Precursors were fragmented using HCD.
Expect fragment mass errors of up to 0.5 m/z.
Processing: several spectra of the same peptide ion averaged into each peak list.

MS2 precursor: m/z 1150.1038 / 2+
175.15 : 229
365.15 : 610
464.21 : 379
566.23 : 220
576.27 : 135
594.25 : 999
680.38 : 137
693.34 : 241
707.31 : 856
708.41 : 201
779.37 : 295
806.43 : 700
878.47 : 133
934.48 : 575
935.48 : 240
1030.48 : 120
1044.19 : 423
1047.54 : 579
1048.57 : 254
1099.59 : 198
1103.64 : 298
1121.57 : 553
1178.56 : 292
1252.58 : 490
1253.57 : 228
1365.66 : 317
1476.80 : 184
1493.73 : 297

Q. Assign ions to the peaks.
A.
mz,ion
365.15,y(3)
464.21,y(4)
779.37,y(7)
878.47,y(8)
1121.57,y(11)
1252.58,y(12)
1365.66,y(13)
1493.73,y(14)
1044.19,y(19)++
594.25,b(5)
707.31,b(6)
806.43,b(7)
934.48,b(8)
1047.54,b(9)
1178.56,b(10)
1476.80,y(14)-NH3
576.27,b(5)-H2O
1030.48,b(9)-NH3
566.23,a(5)
708.41,b(6) 13C
935.48,b(8) 13C
1048.57,b(9) 13C
1253.57,y(12) 13C

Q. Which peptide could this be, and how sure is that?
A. IVHDELVQLMGGEVSDIVFAK - 0.99

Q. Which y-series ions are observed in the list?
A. y3, y4, y7, y8, y11, y12, y13, y14 and y19.

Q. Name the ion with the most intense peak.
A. m/z 594.25: b(5), the first 5 residues (IVHDE), charge 1+.

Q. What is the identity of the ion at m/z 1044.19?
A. At m/z 1044.19: y(19)++, corresponding to the last 19 residues (HDELVQLMGGEVSDIVFAK), charge 2+.

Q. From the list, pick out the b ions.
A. b5, b6, b7, b8, b9 and b10.